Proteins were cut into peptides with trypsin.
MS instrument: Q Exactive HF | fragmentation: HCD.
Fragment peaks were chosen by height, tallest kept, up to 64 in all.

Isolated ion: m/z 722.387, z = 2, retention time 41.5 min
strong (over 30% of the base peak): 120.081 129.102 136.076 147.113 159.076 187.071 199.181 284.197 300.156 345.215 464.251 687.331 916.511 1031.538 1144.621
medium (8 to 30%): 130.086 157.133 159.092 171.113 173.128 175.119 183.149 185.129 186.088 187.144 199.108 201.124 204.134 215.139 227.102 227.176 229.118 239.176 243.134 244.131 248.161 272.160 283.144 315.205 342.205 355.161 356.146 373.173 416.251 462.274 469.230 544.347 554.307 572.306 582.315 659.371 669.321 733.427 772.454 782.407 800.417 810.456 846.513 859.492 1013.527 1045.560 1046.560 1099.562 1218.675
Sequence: DAILDGSIDKAPTK (confident, 99%)
Modifications: none
Elemental formula: C62H106N16O23
Monoisotopic mass: 1442.7617 Da
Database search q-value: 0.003
Measured neutral mass: 1442.759 Da
Specificity: one end was not made by the enzyme
Marked peaks:
300.156,b3
1031.538,y10
187.071,b2
1144.621,y11
916.511,y9
345.215,y3
129.102,y1-H2O
199.181,int(IL-CO)
147.113,y1
159.076,a2
416.251,y4
171.113,int(PT-CO)
544.347,y5
659.371,y6
227.176,int(IL)
130.086,y1-NH3
272.160,a3
772.454,y7
201.124,int(SI)
199.108,int(PT)
373.173,int(LDGS)
244.131,int(DK)
229.118,int(LD)
859.492,y8
342.205,int(ILD)
157.133,int(AI-CO)
1099.562,b11
1013.527,y10-H2O
173.128,int(SI-CO)
248.161,y2
185.129,int(AI)